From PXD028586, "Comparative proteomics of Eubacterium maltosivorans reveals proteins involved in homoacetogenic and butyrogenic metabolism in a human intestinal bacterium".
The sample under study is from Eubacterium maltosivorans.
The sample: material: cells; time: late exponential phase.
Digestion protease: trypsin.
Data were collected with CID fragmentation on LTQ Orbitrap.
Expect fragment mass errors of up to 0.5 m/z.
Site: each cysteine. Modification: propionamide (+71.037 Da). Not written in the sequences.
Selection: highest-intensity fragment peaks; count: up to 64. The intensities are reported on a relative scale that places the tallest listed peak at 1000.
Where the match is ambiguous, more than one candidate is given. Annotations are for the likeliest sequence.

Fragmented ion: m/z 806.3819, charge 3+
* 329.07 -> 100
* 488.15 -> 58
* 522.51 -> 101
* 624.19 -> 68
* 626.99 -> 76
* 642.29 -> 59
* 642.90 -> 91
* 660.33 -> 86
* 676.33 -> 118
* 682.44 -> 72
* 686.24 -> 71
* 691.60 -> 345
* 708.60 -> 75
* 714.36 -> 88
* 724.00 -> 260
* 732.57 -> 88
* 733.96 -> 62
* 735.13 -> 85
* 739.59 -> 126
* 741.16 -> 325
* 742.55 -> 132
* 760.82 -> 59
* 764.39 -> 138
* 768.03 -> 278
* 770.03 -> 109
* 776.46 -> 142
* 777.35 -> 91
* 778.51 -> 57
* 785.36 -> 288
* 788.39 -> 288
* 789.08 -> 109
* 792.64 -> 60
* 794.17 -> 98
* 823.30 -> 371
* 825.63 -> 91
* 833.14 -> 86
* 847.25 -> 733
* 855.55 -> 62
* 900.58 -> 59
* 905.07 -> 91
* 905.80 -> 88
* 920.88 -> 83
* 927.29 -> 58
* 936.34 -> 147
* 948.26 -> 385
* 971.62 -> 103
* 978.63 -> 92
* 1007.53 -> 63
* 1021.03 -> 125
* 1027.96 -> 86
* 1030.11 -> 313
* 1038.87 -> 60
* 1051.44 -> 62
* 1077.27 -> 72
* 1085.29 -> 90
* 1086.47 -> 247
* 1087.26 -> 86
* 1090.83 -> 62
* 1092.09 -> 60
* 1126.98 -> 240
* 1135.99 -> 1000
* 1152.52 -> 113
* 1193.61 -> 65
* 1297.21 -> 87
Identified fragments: {"b4": 329.07, "y18(3+)": 642.90, "y13-H2O(2+)": 682.44, "y13(2+)": 691.60, "y6 or y20-H2O(3+)": 724.00, "b7": 735.13, "b15(2+)": 741.16, "y22(3+)": 768.03, "y7": 823.30, "b17(2+)": 847.25, "b18(2+)": 905.07, "y17(2+)": 905.80, "y8": 936.34, "b19(2+)": 948.26, "y9": 1007.53, "b20-H2O(2+)": 1021.03, "b20(2+)": 1030.11, "b21-H2O(2+)": 1077.27, "b21(2+)": 1086.47, "b22-H2O(2+)": 1126.98, "b22(2+)": 1135.99, "y11": 1193.61}
Best match: DGGVYDKADDTSGEALVDSYLVK - 0.99
Modified residues: none; Theoretical neutral mass: 2416.1282 Da; Precursor mass error: -1.8 ppm; Matched intensity: 58%; Backbone bonds with an ion: 16 of 22; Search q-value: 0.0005; Protein match: Aldehyde ferredoxin oxidoreductase (CPZ25_002030, A0A4P9C438); Location: 262-284; Protein's organism: Eubacterium maltosivorans; Precursor neutral mass: 2416.124 Da